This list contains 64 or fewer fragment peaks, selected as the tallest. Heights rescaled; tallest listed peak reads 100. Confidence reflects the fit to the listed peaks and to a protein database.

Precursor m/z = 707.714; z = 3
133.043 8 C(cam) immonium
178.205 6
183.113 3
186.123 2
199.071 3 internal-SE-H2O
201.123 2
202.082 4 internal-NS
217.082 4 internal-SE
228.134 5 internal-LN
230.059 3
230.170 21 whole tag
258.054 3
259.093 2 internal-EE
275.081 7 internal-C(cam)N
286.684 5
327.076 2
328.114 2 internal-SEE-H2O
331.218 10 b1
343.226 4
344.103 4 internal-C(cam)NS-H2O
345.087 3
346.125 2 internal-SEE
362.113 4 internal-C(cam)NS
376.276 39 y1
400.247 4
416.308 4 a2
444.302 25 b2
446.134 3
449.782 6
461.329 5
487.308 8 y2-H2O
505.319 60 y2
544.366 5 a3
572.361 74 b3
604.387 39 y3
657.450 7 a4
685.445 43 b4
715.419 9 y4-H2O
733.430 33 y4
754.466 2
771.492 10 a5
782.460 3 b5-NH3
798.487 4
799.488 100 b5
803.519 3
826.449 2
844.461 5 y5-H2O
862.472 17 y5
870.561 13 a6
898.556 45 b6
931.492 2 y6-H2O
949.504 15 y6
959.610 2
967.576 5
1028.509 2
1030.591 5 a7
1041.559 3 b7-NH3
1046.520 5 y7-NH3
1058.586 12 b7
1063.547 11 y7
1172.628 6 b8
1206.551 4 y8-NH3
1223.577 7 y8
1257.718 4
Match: (tmt)-TIQLNVC(cam)NSEEVEK(tmt)
Match probability: 0.99
Next best: none
Mods: a TMT 6/10/11-plex tag on the N-terminus, carbamidomethylation on C7 and a TMT 6/10/11-plex tag on K14; Elemental formula: C84[13C]8H155N21[15N]2O31S; Calculated mass: 2120.1189 Da; Share of listed intensity explained: 90%; From protein: D-beta-hydroxybutyrate dehydrogenase, mitochondrial (Bdh1, Q80XN0); Organism: Mus musculus; Observed mass: 2120.120 Da

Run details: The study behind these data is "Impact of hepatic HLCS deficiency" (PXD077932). The sample derives from Mus musculus. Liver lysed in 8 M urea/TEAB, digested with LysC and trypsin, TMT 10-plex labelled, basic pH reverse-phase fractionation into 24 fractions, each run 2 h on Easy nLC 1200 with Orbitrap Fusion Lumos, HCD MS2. Sample conditions: run type: fraction series; material: liver; genotype: Hlcs floxed; time: 24 h fasted; tmt mix: eGFP-injected control and iCre-injected Hlcs liver knockout; fraction: 2. Proteins were proteolysed with trypsin. Setup: Orbitrap Fusion Lumos, HCD.